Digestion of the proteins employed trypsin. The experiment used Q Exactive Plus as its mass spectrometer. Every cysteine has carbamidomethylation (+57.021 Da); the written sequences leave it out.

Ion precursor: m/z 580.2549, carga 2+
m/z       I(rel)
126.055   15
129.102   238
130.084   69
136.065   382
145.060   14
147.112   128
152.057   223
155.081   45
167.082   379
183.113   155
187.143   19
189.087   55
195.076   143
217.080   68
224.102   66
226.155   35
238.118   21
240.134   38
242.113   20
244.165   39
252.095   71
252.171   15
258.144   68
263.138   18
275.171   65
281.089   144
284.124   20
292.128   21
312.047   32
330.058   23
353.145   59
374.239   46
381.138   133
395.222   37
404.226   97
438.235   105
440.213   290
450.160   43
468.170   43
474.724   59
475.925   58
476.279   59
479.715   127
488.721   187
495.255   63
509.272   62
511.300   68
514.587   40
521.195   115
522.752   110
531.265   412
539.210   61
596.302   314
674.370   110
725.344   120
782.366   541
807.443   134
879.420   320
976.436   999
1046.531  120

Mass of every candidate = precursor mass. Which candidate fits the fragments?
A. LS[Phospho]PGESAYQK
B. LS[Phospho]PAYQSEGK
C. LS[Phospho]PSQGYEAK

The answer is LS[Phospho]PGESAYQK, option A. The counts of b and y ions that match are 10 for A, 5 for B and 5 for C.

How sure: very high, 99%
Peak assignments:
y_1: 147.112
y_2: 275.171
y_3: 438.235
y_4: 509.272
y_5: 596.302
y_6: 725.344
y_7: 782.366
y_8: 879.420
y_8(2+): 440.213
b_2: 281.089
y_1-H2O: 129.102
y_1-NH3: 130.084
y_2-NH3: 258.144
y_9-H3PO4(2+): 474.724
b_2-H3PO4: 183.113
precursor-H3PO4(2+): 531.265
internal PGE: 284.124